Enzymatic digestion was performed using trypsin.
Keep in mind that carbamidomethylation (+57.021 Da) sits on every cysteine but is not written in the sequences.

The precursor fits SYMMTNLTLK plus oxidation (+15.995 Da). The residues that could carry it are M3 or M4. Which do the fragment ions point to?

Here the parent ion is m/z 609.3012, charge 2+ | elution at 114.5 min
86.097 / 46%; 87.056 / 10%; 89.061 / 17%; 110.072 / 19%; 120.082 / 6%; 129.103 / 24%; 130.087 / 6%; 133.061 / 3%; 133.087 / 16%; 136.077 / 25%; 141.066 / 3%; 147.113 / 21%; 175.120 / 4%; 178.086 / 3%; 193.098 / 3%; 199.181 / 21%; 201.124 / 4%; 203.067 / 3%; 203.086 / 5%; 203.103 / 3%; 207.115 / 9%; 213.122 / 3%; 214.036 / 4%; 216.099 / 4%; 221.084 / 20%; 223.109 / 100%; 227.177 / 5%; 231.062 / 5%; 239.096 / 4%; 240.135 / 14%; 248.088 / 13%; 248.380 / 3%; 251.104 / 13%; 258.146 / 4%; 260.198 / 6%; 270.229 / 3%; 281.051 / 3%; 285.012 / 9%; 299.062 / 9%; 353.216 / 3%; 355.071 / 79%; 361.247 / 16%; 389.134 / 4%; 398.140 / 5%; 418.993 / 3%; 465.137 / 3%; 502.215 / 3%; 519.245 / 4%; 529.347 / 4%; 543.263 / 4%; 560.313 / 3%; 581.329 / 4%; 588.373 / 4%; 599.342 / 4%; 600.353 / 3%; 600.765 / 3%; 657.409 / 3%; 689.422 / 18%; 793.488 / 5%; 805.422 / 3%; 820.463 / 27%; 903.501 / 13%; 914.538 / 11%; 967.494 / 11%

With the modification at M3, the peptide reads SYM[Oxidation]MTNLTLK. b3 at 398.140 and y7 at 820.463: consistent with M3, not with M4.

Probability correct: 0.99
Peaks accounted for:
86.097  Imm-L/I
87.056  Imm-N
129.103  y1-H2O
130.087  y1-NH3
136.077  Imm-Y
147.113  y1
216.099  internal TN
223.109  a2
251.104  b2
260.198  y2
361.247  y3
398.140  b3
588.373  y5
689.422  y6
820.463  y7
903.501  y8-CH4SO
967.494  y8